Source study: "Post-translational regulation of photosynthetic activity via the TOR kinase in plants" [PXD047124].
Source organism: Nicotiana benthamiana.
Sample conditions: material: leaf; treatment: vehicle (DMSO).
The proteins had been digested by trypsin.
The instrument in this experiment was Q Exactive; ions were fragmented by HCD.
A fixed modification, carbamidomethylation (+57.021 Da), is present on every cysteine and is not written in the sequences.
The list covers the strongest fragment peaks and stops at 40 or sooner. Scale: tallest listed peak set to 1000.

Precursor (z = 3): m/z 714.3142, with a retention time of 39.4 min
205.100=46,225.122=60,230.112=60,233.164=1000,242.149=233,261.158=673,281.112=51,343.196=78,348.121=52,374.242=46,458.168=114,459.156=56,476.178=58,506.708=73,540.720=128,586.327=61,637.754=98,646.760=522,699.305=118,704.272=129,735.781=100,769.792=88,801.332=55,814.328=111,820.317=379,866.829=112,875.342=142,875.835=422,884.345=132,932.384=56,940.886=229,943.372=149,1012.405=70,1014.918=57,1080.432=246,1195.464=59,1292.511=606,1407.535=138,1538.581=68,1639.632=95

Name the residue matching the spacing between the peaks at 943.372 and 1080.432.
Taking the difference yields 137.060, in agreement with histidine (H), residue mass 137.059.

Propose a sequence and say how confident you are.
LFIQTMDPDHEDRFDFD
Match confidence: 99%

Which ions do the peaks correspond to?
internal-QT	230.112
a2	233.164
internal-IQ	242.149
b2	261.158
y2	281.112
internal-IQT	343.196
internal-TMD	348.121
b3	374.242
internal-MDPD	459.156
internal-QTMD	476.178
y8++	540.720
y10-H2O++	637.754
y10++	646.760
y5	699.305
y11++	704.272
y12++	769.792
y6	814.328
y13++	820.317
y14-H2O++	875.342
y14-NH3++	875.835
y14++	884.345
y15++	940.886
y7	943.372
y8	1080.432
y9	1195.464
y10	1292.511
y11	1407.535
y12	1538.581
y13	1639.632

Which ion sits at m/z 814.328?
The peak at m/z 814.328 is the ion y6, which here means the last 6 residues (DRFDFD), charge 1+.

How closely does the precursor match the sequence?
Error 0.0 ppm vs. calculated m/z 714.3142.

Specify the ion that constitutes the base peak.
m/z 233.164 corresponds to a2, i.e. the first 2 residues (LF), charge 1+, minus CO.

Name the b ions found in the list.
b2 and b3.